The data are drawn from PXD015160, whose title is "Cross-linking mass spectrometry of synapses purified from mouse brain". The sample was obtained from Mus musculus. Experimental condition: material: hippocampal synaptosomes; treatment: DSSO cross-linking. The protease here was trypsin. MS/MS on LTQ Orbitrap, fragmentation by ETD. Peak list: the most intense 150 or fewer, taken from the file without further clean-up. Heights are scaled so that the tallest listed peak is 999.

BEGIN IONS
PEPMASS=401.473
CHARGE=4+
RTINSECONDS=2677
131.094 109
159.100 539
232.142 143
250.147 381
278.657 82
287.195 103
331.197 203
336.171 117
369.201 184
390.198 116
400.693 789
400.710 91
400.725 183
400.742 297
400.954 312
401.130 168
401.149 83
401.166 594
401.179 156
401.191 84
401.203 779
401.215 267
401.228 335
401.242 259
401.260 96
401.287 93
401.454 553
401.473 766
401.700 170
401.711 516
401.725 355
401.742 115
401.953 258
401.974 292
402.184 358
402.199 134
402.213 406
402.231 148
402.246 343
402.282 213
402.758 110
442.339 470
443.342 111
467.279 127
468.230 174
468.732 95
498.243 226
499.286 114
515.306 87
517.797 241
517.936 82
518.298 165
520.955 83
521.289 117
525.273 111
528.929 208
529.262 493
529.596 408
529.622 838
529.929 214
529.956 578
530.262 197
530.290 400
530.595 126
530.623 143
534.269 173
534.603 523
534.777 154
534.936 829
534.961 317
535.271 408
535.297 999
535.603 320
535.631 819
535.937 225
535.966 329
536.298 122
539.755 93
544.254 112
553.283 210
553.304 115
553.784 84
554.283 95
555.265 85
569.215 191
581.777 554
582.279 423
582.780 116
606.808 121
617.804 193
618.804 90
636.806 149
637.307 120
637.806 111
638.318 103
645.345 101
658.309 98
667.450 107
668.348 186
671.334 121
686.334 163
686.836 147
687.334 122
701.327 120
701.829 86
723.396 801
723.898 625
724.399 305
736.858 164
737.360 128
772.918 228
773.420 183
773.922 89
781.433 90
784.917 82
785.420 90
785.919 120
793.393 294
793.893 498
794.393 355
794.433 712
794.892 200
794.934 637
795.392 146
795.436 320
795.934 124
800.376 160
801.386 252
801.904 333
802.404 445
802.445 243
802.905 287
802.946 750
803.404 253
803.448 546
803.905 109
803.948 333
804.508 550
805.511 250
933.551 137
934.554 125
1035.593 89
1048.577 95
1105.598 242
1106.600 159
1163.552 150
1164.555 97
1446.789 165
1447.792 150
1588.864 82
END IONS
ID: VVIIQPHEDGSPRR (very strong)
PTMs: none
Explained intensity: 21%
Species: Mus musculus
Stretches of unproven order: V1-I4, Q5-P6, H7-E8, S11-P12
Peak assignments: 515.306 y4+ | 159.100 z1+ | 499.286 z4+ | 250.147 z4++ | 278.657 z5++ | 671.334 z6+ | 336.171 z6++ | 581.777 z10++ | 442.339 c4+ | 667.450 c6+ | 933.551 c8+ | 467.279 c8++ | 1048.577 c9+ | 1105.598 c10+ | 553.304 c10++ | 645.345 c12++ | 723.396 c13++ | 801.386 z7+H+ | 1163.552 z10+H+ | 401.473 prec++++ | 534.961 prec+++ | 401.725 prec++++ 13C | 401.974 prec++++ 13C2 | 443.342 c4+ 13C | 582.279 z10++ 13C | 582.780 z10++ 13C2 | 723.898 c13++ 13C | 724.399 c13++ 13C2 | 934.554 c8+ 13C | 1106.600 c10+ 13C | 1164.555 z10+H+ 13C